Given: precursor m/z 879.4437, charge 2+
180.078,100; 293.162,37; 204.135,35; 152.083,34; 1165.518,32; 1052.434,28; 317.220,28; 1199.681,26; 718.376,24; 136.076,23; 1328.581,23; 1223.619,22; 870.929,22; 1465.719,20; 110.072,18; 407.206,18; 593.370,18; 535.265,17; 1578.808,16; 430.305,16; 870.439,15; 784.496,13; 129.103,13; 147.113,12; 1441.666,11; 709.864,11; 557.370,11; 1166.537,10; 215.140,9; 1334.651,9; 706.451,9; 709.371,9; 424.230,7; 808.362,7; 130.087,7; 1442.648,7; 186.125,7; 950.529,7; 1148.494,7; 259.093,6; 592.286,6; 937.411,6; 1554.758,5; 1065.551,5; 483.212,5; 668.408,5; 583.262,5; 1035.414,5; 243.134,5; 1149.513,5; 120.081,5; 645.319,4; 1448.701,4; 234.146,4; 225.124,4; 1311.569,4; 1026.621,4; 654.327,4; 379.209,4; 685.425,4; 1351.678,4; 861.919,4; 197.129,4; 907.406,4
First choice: (+42.01)-HLNQGTDEDIYLLGK
Est. probability: 0.99
From protein: Beta-galactoside alpha-2,6-sialyltransferase 1 (ST6GAL1, P15907)
Species: Homo sapiens
Residues the ladder does not order: none
Marked peaks:
180.078	b1
293.162	b2
204.135	y2
152.083	a1
1165.518	b10
1052.434	b9
317.220	y3
136.076	imm Y
1328.581	b11
1223.619	y11
870.929	prec-NH3++
1465.719	y13
110.072	imm H
407.206	b3
593.370	y5
535.265	b4
1578.808	y14
430.305	y4
870.439	prec-H2O++
129.103	y1-H2O
147.113	y1
1441.666	b12
1334.651	y12-NH3
706.451	y6
808.362	b7
130.087	y1-NH3
186.125	y2-H2O
950.529	y8
1148.494	b10-NH3
592.286	b5
937.411	b8
1554.758	b13
1065.551	y9
583.262	b10++
1035.414	b9-NH3
1448.701	y13-NH3
379.209	a3
1351.678	y12

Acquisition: The sample was taken from Homo sapiens. The enzyme used for digestion was trypsin. The peptide ions were fragmented by HCD.